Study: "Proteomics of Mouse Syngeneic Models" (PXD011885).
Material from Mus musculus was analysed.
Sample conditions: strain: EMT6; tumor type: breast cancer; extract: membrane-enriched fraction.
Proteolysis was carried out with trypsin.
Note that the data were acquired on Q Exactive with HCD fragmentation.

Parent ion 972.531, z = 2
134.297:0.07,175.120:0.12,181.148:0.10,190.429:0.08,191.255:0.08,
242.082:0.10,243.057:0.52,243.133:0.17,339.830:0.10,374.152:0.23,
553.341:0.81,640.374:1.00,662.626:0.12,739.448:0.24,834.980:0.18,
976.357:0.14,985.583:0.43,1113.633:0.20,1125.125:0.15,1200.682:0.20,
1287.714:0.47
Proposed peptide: ELVSDLSSQFVVSPPALR, probability 0.95; or ELVSDISSQFVVSPPALR, probability 0.05
PTMs: none; Theoretical neutral mass: 1943.0364 Da; Share of listed intensity explained: 66%; Bond coverage: 9 of 17; Protein's organism: Mus musculus
Interpreted peaks for the first candidate: 640.374 y6, 553.341 y5, 1287.714 y12, 985.583 y9, 739.448 y7, 1113.633 y10, 1200.682 y11, 243.133 b2, 175.120 y1